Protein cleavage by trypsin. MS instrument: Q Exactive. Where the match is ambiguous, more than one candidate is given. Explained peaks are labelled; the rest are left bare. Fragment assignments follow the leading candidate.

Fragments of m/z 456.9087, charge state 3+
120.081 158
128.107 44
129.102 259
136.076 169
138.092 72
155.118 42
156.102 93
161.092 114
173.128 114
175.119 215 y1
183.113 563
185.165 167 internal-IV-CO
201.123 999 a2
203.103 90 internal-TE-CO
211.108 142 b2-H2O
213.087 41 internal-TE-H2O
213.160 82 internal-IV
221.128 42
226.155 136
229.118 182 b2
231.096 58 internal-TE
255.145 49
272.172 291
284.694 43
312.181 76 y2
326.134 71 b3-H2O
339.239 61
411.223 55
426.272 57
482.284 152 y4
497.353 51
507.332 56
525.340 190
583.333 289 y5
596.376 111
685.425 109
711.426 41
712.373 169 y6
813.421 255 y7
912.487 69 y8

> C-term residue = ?
Residue: arginine (R).

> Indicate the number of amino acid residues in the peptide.
12 amino acid residues.

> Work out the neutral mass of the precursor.
The neutral mass is 1367.704 Da, from (m/z − 1.00728) × 3.

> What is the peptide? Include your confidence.
EVDIVTETGLHR
Confidence: 99%

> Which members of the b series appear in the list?
b2.

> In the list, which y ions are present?
y1, y2, y4, y5, y6, y7 and y8.

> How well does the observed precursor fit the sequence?
A theoretical m/z of 456.9088 puts the error at -0.2 ppm.

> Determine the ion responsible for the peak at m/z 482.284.
The signal at m/z 482.284 corresponds to y4, namely the last 4 residues (GLHR), charge 1+.